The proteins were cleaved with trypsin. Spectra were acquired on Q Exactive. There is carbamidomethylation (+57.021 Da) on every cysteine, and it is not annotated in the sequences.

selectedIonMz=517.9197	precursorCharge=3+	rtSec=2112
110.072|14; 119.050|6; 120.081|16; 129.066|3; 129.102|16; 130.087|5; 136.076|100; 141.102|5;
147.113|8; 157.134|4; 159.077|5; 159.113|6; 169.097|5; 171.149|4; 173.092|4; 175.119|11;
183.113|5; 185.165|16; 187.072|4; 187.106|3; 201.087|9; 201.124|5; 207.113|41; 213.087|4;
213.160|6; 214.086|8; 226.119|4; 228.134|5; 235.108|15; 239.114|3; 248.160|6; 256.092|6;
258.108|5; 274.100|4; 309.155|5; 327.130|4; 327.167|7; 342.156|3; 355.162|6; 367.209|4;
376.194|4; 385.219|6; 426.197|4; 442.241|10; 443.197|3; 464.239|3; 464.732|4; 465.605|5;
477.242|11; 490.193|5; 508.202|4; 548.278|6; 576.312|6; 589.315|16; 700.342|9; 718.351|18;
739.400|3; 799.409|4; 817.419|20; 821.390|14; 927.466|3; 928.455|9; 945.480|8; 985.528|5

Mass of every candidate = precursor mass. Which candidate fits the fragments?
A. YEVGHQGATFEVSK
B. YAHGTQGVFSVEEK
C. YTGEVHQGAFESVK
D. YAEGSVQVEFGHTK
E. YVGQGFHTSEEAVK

It is D, YAEGSVQVEFGHTK. For the b and y ions, the match counts are 1 for A, 2 for B, 1 for C, 10 for D and 2 for E.

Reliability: high
Fragment annotation: imm. H = 110.072, imm. F = 120.081, y(1)-H2O = 129.102, y(1)-NH3 = 130.087, imm. Y = 136.076, y(1) = 147.113, int(EG-CO) = 159.077, int(SV-CO) = 159.113, int(SV-H2O) = 169.097, int(AE-CO) = 173.092, int(EG) = 187.072, int(SV) = 187.106, int(AE) = 201.087, a(2) = 207.113, int(VQ) = 228.134, b(2) = 235.108, int(HT) = 239.114, y(2) = 248.160, int(AEG) = 258.108, int(FGH) = 342.156, y(3)-H2O = 367.209, y(3) = 385.219, y(4) = 442.241, y(8)-H2O^2 = 464.239, y(8)-NH3^2 = 464.732, b(5)-H2O = 490.193, b(5) = 508.202, y(5) = 589.315, y(6)-H2O = 700.342, y(6) = 718.351, y(7)-H2O = 799.409, y(7) = 817.419, y(8)-H2O = 927.466, y(8)-NH3 = 928.455, y(8) = 945.480